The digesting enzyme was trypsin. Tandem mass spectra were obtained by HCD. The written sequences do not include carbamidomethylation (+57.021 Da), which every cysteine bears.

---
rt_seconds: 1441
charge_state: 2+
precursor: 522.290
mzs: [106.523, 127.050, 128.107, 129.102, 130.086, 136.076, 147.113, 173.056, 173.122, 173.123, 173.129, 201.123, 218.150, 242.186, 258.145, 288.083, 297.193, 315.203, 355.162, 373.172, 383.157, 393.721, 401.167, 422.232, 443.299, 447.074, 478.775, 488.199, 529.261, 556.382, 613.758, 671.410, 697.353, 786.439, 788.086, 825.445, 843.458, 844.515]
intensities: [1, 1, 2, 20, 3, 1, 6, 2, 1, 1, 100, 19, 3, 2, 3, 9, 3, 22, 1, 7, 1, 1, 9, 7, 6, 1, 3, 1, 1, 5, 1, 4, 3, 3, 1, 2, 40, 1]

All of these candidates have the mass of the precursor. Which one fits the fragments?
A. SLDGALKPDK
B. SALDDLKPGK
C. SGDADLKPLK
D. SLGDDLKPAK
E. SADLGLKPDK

SLGDDLKPAK (D). Series b and y, matched ions: 7 for A, 2 for B, 2 for C, 15 for D and 2 for E.

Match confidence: 0.99
Fragment matches:
129.102  y(1)-H2O
130.086  y(1)-NH3
147.113  y(1)
173.056  int GD
173.129  a(2)
201.123  b(2)
218.150  y(2)
242.186  int LK
258.145  b(3)
288.083  int GDD
297.193  y(3)-H2O
315.203  y(3)
355.162  b(4)-H2O
373.172  b(4)
393.721  y(7)(2+)
401.167  int LGDD
422.232  y(8)(2+)
443.299  y(4)
478.775  y(9)(2+)
488.199  b(5)
556.382  y(5)
671.410  y(6)
786.439  y(7)
825.445  y(8)-H2O
843.458  y(8)